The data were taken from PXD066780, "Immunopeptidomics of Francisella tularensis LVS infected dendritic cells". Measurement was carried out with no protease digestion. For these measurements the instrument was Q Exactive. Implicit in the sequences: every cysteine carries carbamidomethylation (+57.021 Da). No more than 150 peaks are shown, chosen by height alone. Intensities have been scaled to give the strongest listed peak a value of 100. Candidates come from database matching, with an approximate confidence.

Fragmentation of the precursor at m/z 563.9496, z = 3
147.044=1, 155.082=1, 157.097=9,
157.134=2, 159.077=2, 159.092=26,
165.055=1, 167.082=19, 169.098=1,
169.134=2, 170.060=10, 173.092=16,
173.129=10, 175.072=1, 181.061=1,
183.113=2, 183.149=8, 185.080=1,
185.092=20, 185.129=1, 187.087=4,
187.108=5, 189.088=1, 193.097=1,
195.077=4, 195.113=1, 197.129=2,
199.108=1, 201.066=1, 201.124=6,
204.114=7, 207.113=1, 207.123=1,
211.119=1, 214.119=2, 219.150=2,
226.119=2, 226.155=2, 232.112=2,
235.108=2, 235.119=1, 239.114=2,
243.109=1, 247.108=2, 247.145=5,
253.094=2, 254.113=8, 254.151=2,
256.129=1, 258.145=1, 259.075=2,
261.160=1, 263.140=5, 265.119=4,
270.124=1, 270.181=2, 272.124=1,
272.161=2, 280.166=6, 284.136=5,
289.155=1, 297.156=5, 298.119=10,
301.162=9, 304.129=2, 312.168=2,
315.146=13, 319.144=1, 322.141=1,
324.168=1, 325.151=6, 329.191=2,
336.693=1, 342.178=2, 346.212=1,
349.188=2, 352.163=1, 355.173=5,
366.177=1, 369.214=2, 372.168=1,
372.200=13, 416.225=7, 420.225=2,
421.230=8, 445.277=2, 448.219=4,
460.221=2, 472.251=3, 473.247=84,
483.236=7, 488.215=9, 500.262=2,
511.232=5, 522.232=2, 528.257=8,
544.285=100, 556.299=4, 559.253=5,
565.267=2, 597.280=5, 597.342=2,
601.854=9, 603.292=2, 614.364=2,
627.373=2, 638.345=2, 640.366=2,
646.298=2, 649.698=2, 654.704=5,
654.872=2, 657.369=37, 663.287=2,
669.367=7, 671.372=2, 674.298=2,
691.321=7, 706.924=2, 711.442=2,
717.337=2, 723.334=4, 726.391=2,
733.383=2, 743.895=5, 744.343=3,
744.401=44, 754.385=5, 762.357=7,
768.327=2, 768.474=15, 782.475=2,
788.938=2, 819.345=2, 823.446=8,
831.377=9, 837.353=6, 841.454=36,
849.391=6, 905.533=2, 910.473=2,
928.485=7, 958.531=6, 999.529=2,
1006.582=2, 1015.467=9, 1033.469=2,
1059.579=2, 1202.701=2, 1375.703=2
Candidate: WQGGVYASPSIAGSRPG, very high, 99%
Modified residues: none
Elemental formula: C75H112N22O23
Share of listed intensity explained: 68%
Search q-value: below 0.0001
Protein: Sphingosine-1-phosphate lyase 1 (Sgpl1, Q8R0X7)
Species: Mus musculus
Identified fragments: y2-H2O at 155.082, internal-GV at 157.097, internal-IA-CO at 157.134, internal-AS at 159.077, immonium W at 159.092, internal-SP-H2O at 167.082, y2 at 173.092, internal-SI-CO at 173.129, internal-SI-H2O at 183.113, internal-SP at 185.092, internal-IA at 185.129, internal-SI at 201.124, internal-YA-CO at 207.113, internal-GGV at 214.119, internal-YA at 235.108, internal-QGG at 243.109, internal-SPS-H2O at 254.113, internal-SIA-H2O at 254.151, internal-ASP at 256.129, internal-VY at 263.140, internal-SPS at 272.124, internal-SIA at 272.161, b2-NH3 at 298.119, internal-GSR at 301.162, internal-YAS-H2O at 304.129, y3-NH3 at 312.168, b2 at 315.146, internal-YAS at 322.141, y3 at 329.191, internal-QGGV at 342.178, internal-PSIA at 369.214, b3 at 372.168, internal-AGSR at 372.200, y4 at 416.225, y9^2 at 421.230, y5 at 473.247, y11^2 at 500.262, b5-NH3 at 511.232, b5 at 528.257, y6 at 544.285, y7 at 657.369, b6-NH3 at 674.298, b6 at 691.321, y8-H2O at 726.391, b7-H2O at 744.343, y8 at 744.401, b7 at 762.357, y9-H2O at 823.446, b8-H2O at 831.377, y9 at 841.454, b8 at 849.391, y10-H2O at 910.473, y10 at 928.485, y11 at 999.529, b10-H2O at 1015.467, b10 at 1033.469, y15 at 1375.703